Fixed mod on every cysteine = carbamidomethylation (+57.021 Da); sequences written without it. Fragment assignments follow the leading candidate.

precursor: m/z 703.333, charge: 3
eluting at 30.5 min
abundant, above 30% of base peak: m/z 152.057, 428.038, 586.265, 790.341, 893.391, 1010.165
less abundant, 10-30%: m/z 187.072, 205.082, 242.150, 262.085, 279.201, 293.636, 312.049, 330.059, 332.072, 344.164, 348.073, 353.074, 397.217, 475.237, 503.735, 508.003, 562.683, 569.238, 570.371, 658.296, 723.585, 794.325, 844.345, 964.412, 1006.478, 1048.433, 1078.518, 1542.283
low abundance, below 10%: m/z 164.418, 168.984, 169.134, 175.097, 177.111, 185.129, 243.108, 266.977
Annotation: 205.082 -> y2+ +AD, 790.341 -> y7+, 187.072 -> b2+ +AD, 794.325 -> b7+, 893.391 -> b8+ +V, 1006.478 -> b9+ +I, 344.164 -> PVM[Oxidation] internal, 586.265 -> PVM[Oxidation]NQ internal
Leading candidate: ADEYSDLVIALQPVM[Oxidation]NQAD, probability 90%
PTMs: oxidation on M15 | Formula: C90H142N22O34S | Calculated monoisotopic mass: 2106.9780 Da | Intensity explained: 28% | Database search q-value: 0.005 | Species: Caulobacter vibrioides | Observed mass: 2106.977 Da | Order taken from the database: A1-D2, E3-L7, A10-Q12, P13-Q17, A18-D19

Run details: Taxonomy: Caulobacter vibrioides NA1000. Conditions of this sample: strain: NA1000; material: cells; genotype: wild type; time: exponential phase; medium: PYE; extract: SCX fraction, IMAC phosphopeptide enrichment. Peptides were produced with trypsin as the protease. The instrument in this experiment was Q Exactive; ions were fragmented by HCD.